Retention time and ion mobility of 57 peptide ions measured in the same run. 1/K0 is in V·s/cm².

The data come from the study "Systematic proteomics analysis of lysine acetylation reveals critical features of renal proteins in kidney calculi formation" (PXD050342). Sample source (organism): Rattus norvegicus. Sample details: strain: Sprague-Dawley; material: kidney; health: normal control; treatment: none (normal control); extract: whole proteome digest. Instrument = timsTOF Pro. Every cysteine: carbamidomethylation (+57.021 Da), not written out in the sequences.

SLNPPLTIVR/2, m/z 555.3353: 52.8 min, 1/K0 0.892
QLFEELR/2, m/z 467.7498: 41.9 min, 1/K0 0.862
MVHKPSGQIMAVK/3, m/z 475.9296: 14.0 min, 1/K0 0.844
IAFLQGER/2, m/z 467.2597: 37.2 min, 1/K0 0.862
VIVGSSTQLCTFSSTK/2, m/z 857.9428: 45.6 min, 1/K0 1.116
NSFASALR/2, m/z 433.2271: 25.7 min, 1/K0 0.813
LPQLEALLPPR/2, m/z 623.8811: 73.7 min, 1/K0 0.987
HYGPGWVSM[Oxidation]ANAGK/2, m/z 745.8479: 22.1 min, 1/K0 1.023
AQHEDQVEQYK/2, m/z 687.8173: 8.1 min, 1/K0 0.994
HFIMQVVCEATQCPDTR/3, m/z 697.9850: 54.0 min, 1/K0 0.956
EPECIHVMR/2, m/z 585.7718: 18.0 min, 1/K0 0.922
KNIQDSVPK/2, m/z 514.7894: 9.8 min, 1/K0 0.891
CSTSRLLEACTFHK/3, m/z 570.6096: 25.7 min, 1/K0 0.867
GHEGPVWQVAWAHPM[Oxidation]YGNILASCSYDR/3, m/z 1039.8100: 69.5 min, 1/K0 1.084
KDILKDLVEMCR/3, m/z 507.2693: 52.8 min, 1/K0 0.850
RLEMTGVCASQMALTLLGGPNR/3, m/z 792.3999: 78.2 min, 1/K0 1.084
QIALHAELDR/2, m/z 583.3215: 26.6 min, 1/K0 0.946
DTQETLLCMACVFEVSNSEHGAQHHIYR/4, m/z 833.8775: 71.9 min, 1/K0 1.024
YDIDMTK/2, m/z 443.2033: 23.6 min, 1/K0 0.812
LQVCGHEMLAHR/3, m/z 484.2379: 19.9 min, 1/K0 0.779
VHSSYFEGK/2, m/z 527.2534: 11.1 min, 1/K0 0.891
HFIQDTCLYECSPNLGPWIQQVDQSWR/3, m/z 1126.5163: 79.4 min, 1/K0 1.110
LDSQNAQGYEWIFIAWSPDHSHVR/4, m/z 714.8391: 78.9 min, 1/K0 0.956
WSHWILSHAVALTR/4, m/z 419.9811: 55.4 min, 1/K0 0.845
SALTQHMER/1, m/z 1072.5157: 9.6 min, 1/K0 1.370
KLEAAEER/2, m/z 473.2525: 6.5 min, 1/K0 0.861
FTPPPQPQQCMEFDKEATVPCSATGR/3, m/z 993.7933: 47.1 min, 1/K0 1.123
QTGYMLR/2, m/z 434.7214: 19.9 min, 1/K0 0.818
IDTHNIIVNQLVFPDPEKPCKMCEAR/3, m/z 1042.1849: 61.4 min, 1/K0 1.106
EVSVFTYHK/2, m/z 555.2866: 27.1 min, 1/K0 0.897
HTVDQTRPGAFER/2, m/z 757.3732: 9.8 min, 1/K0 1.034
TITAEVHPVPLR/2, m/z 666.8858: 34.6 min, 1/K0 1.038
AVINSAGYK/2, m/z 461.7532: 14.4 min, 1/K0 0.805
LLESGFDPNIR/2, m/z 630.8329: 48.5 min, 1/K0 0.949
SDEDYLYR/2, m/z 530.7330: 24.3 min, 1/K0 0.880
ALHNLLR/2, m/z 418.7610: 12.9 min, 1/K0 0.818
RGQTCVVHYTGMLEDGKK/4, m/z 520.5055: 21.5 min, 1/K0 0.821
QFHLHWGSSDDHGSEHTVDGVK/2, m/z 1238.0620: 27.0 min, 1/K0 1.307
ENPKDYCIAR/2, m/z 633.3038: 13.0 min, 1/K0 0.953
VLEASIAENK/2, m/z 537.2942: 19.3 min, 1/K0 0.891
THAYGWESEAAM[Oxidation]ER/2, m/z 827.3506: 21.1 min, 1/K0 1.064
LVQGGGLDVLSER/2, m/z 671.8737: 47.8 min, 1/K0 1.000
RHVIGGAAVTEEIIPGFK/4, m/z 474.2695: 51.8 min, 1/K0 0.826
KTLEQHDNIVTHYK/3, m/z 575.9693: 10.2 min, 1/K0 0.864
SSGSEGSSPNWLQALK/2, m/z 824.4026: 60.3 min, 1/K0 1.070
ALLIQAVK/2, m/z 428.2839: 41.7 min, 1/K0 0.807
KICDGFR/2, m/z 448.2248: 11.0 min, 1/K0 0.814
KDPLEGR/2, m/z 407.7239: 8.1 min, 1/K0 0.775
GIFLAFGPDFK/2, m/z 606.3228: 79.5 min, 1/K0 0.972
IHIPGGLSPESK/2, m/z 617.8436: 33.8 min, 1/K0 0.959
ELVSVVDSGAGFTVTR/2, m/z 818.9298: 60.2 min, 1/K0 1.099
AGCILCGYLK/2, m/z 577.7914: 50.1 min, 1/K0 0.935
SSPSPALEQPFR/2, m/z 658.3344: 38.2 min, 1/K0 0.977
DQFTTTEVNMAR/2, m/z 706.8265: 34.3 min, 1/K0 1.004
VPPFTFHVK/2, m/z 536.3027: 44.0 min, 1/K0 0.903
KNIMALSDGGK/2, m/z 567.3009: 17.9 min, 1/K0 0.922
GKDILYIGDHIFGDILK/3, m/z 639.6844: 78.6 min, 1/K0 0.919